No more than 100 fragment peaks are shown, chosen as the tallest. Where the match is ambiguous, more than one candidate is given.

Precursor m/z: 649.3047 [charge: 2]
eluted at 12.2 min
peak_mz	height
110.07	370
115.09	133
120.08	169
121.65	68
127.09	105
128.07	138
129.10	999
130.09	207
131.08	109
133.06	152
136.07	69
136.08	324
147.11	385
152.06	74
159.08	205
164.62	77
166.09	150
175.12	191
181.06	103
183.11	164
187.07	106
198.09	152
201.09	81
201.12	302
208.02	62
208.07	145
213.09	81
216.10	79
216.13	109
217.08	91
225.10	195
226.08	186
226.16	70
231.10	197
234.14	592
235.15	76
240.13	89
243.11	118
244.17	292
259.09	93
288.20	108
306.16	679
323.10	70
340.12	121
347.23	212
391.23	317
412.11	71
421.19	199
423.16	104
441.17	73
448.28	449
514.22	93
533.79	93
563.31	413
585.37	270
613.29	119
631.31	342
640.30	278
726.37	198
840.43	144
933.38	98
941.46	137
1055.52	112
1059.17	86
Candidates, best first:
1) QNNTNYN(+0.98)TLSK, very high
Calculated monoisotopic mass: 1296.5946 Da
Precursor mass error: +0.2 ppm
Share of listed intensity explained: 42%
Backbone bonds with an ion: 8 of 10
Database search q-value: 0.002
Precursor neutral mass: 1296.595 Da
Order not fixed by the main ion series: Q1-N2, T4-N5
Assigned peaks:
| m/z | ion |
|---|---|
| 147.11 | y_1 |
| 234.14 | y_2 |
| 347.23 | y_3 |
| 448.28 | y_4 |
| 563.31 | y_5 |
| 726.37 | y_6 |
| 941.46 | y_8 |
| 243.11 | b_2 |
| 129.10 | y_1-H2O |
| 130.09 | y_1-NH3 |
| 216.13 | y_2-H2O |
| 225.10 | b_2-H2O |
| 226.08 | b_2-NH3 |
| 340.12 | b_3-NH3 |
| 441.17 | b_4-NH3 |
| 933.38 | b_8-H2O |
| 640.30 | precursor-H2O(2+) |
| 136.08 | imm(Y) |

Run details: The digest was prepared with trypsin. Peptides were fragmented with HCD and the spectra were recorded on Q Exactive.